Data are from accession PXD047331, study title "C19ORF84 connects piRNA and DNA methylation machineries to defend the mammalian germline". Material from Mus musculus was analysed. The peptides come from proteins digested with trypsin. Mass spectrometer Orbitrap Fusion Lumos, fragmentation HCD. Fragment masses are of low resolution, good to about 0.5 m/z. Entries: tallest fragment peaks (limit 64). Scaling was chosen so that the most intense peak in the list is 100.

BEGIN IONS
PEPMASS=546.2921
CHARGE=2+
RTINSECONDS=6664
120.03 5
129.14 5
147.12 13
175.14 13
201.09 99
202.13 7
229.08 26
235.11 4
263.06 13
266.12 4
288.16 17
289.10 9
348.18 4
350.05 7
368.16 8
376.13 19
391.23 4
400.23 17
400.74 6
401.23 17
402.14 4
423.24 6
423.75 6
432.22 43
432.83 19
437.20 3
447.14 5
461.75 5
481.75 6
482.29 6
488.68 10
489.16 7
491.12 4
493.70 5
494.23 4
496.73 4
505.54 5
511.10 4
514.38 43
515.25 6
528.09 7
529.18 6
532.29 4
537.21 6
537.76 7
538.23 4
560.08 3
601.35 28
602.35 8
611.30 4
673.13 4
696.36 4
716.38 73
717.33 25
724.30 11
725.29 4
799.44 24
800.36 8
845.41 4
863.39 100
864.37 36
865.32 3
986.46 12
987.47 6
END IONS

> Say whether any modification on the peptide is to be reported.
Yes. To be listed: oxidation on M3.

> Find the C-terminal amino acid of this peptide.
R, that is, arginine.

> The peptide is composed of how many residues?
The peptide has 9 residues.

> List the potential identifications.
DIM[Oxidation]DSLILR, probability 0.99

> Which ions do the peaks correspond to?
- 175.14: y1
- 201.09: a2
- 229.08: b2
- 288.16: y2
- 348.18: a3
- 376.13: b3
- 401.23: y3
- 402.14: y3 iso1
- 432.22: y7^2
- 488.68: y8^2
- 491.12: b4
- 514.38: y4
- 515.25: y4 iso1
- 537.21: precursor-H2O^2
- 560.08: b5-H2O
- 601.35: y5
- 602.35: y5 iso1
- 716.38: y6
- 717.33: y6 iso1
- 845.41: y7-H2O
- 863.39: y7
- 864.37: y7 iso1